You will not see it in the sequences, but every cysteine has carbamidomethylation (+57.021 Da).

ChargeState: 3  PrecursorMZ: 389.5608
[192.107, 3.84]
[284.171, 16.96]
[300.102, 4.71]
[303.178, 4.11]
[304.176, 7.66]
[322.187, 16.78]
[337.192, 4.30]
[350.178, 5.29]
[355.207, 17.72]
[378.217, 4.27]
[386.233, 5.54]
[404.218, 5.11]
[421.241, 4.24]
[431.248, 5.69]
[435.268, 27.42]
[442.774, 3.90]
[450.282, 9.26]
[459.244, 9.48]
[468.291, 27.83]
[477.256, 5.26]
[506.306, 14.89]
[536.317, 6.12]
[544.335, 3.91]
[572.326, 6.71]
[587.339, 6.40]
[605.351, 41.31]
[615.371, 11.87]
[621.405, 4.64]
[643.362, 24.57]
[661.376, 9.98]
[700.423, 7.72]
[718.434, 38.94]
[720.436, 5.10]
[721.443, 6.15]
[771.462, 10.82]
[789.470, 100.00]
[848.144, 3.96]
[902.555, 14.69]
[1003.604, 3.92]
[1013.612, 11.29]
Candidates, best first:
* YTIAIHIAHK	99%
Explained intensity: 63%
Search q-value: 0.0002
Protein: Protein EOLA1 (Eola1, Q9D1F3)
Position in protein: 37-46
Species: Mus musculus
Order taken from the database: H9-K10
Labelled peaks: 284.17 [y2]; 303.18 [y5²⁺]; 322.19 [int AIH]; 355.21 [y3]; 435.27 [int IAIH]; 450.28 [y4-H2O]; 459.24 [int HIAH]; 468.29 [y4]; 605.35 [y5]; 718.43 [y6]; 789.47 [y7]; 902.56 [y8]; 1003.60 [y9]

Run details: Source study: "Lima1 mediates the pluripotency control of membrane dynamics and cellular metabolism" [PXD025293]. The sample is from Mus musculus. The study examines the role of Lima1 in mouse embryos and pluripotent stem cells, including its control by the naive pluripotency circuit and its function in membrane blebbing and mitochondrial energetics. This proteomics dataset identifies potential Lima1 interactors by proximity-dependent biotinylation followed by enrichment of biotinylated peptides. Sample conditions: treatment: proximity-dependent biotinylation of Lima1 interactors; extract: anti-biotin antibody enrichment of biotinylated peptides. The sample was digested using trypsin. Mass spectrometer: timsTOF Pro. Charge deconvolution was applied to those fragments whose charge was readable.